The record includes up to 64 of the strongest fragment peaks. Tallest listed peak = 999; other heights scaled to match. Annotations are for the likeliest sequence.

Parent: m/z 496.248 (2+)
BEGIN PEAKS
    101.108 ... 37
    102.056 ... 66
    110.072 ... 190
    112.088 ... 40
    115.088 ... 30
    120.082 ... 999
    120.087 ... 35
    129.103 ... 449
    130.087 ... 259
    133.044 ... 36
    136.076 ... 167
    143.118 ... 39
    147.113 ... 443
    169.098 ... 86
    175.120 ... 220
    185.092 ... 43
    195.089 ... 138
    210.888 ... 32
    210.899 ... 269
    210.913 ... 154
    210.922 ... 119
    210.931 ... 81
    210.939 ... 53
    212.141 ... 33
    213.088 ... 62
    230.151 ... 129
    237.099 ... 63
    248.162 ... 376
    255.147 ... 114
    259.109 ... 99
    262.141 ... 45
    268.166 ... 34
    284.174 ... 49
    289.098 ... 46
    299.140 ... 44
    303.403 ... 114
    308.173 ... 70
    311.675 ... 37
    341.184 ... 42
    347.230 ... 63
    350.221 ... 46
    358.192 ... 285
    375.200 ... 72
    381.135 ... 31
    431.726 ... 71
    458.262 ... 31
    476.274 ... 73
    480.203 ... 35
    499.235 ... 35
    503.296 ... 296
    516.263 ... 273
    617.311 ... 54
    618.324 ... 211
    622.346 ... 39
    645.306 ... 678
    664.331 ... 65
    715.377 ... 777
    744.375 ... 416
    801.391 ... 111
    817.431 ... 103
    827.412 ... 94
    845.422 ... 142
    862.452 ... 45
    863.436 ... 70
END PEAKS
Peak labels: 175.120 [y1], 375.200 [y3], 503.296 [y4], 618.324 [y5], 715.377 [y6], 358.192 [y6^2], 862.452 [y7], 431.726 [y7^2], 845.422 [y7-17], 259.109 [b2-18], 102.056 [a1], 341.184 [int(PDK)], 101.108 [imm(K)], 112.088 [imm(R-17)], 120.082 [imm(F)]
Proposed peptide: (ac)-SFPDKAER [almost certain]
Modified residues: acetylation on the N-terminus
Chemical formula: C43H66N12O15
Backbone bonds with an ion: 6 of 7
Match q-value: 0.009
Species: Drosophila melanogaster
Precursor neutral mass: 990.481 Da

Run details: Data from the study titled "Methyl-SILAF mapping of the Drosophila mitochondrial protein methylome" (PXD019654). The origin of the sample is Drosophila melanogaster. The proteins had been digested by trypsin. MS/MS fragmentation: HCD.